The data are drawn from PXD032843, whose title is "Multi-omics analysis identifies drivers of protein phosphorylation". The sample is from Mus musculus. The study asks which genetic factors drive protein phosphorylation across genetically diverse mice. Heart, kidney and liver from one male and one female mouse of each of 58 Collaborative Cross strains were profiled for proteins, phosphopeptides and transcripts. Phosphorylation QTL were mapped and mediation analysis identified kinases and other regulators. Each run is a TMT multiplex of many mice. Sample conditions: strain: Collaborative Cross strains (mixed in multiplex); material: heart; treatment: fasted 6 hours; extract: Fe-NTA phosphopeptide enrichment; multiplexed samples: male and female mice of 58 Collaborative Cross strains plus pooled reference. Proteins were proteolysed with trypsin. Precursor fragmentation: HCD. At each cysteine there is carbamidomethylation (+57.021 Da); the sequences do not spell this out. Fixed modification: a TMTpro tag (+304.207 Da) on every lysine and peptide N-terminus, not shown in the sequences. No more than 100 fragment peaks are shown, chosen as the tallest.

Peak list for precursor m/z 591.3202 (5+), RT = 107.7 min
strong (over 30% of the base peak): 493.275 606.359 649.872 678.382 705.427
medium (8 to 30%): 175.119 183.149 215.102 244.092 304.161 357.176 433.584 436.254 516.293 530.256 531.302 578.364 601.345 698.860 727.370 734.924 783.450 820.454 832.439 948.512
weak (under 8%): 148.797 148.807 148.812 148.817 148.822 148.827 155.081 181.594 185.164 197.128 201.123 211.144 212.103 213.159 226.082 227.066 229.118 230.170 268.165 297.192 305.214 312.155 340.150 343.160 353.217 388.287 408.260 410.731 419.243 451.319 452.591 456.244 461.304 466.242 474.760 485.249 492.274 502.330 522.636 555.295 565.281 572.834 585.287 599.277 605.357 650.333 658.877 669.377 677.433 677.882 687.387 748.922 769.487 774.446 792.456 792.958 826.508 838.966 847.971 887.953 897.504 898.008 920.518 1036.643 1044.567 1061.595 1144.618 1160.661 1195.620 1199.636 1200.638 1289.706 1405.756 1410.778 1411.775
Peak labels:
175.119,y(1)
304.161,y(2)
530.256,y(4)
565.281,y(6)^2+
650.333,y(8)^2+
698.860,y(9)^2+
466.242,y(9)^3+
727.370,y(10)^2+
485.249,y(10)^3+
832.439,y(12)^2+
555.295,y(12)^3+
436.254,b(1)
493.275,b(2)
606.359,b(3)
705.427,b(4)
820.454,b(5)
948.512,b(6)
1061.595,b(7)
1160.661,b(8)
1289.706,b(9)
599.277,y(5)-H3PO4
516.293,y(6)-H3PO4^2+
572.834,y(7)-H3PO4^2+
601.345,y(8)-H3PO4^2+
649.872,y(9)-H3PO4^2+
678.382,y(10)-H3PO4^2+
734.924,y(11)-H3PO4^2+
783.450,y(12)-H3PO4^2+
847.971,y(13)-H3PO4^2+
887.953,y(13)-H2O^2+
897.504,y(14)-H3PO4^2+
1044.567,b(7)-NH3
408.260,a(1)
578.364,a(3)
677.433,a(4)
792.456,a(5)
920.518,a(6)
155.081,GP internal
183.149,PL-CO internal
185.164,LV-CO internal
201.123,VE-CO internal
211.144,PL internal
212.103,GPG internal
213.159,LV internal
215.102,VD internal
229.118,VE internal
244.092,DQ internal
268.165,PLG internal
343.160,VDQ internal
357.176,DQL internal
456.244,LVDQ internal
305.214,intact tag
898.008,y(14)-H3PO4^2+ isotope
Top candidate: MGLVDQLVEPLGPGIKS[+79.9663]PEER (confident)
Molecular formula: C115[13C]14H217N28[15N]4O41PS | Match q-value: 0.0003 | Organism: Mus musculus | Precursor neutral mass: 2951.565 Da | Order not fixed by the main ion series: P10-L11, G14-I15, K16-S17, P18-E19